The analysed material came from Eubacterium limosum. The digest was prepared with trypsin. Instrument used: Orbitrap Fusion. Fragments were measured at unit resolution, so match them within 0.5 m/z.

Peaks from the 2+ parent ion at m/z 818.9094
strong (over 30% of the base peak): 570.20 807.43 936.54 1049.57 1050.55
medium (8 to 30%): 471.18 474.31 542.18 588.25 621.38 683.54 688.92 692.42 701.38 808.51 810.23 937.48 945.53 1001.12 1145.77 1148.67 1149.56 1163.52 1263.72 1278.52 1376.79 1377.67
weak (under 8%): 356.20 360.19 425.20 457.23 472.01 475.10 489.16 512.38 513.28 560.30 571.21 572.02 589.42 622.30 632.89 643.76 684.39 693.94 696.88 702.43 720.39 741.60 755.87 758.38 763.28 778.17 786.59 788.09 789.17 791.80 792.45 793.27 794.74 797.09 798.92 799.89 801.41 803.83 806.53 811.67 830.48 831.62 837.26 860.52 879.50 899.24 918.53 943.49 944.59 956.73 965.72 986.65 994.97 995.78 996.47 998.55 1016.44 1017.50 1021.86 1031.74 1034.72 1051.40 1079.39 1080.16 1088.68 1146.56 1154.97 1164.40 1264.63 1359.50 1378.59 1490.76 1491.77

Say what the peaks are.
| m/z | ion |
|---|---|
| 474.31 | y4 |
| 621.38 | y5 +F |
| 692.42 | y6 +A |
| 807.43 | y7 +D |
| 936.54 | y8 +E |
| 1049.57 | y9 +L |
| 1148.67 | y10 +V |
| 1263.72 | y11 +D |
| 1376.79 | y12 +L |
| 688.92 | y12++ |
| 489.16 | b4 |
| 588.25 | b5 +V |
| 701.38 | b6 +L |
| 830.48 | b7 +E |
| 945.53 | b8 +D |
| 1016.44 | b9 +A |
| 1163.52 | b10 +F |
| 1278.52 | b11 +D |
| 1377.67 | b12 +V |
| 918.53 | y8-H2O |
| 356.20 | b3-H2O |
| 471.18 | b4-H2O |
| 570.20 | b5-H2O |
| 998.55 | b9-H2O |
| 560.30 | a5 |
| 810.23 | prec-H2O++ |
| 472.01 | b4-H2O iso1 |
| 571.21 | b5-H2O iso1 |
| 589.42 | b5 iso1 |
| 622.30 | y5 iso1 |
| 702.43 | b6 iso1 |
| 808.51 | y7 iso1 |
| 831.62 | b7 iso1 |
| 937.48 | y8 iso1 |
| 1050.55 | y9 iso1 |
| 1149.56 | y10 iso1 |
| 1164.40 | b10 iso1 |
| 1264.63 | y11 iso1 |
| 1378.59 | b12 iso1 |

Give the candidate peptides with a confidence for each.
EMLDVLEDAFDVLK (99%)

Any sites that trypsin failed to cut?
There are none.

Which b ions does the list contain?
b4, b5, b6, b7, b8, b9, b10, b11 and b12.

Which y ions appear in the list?
y4, y5, y6, y7, y8, y9, y10, y11 and y12.

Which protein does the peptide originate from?
Uncharacterized protein (B2M23_07320, A0AAC9QTN0), residues 111 to 124 (not unique: other genes encoding it, 2).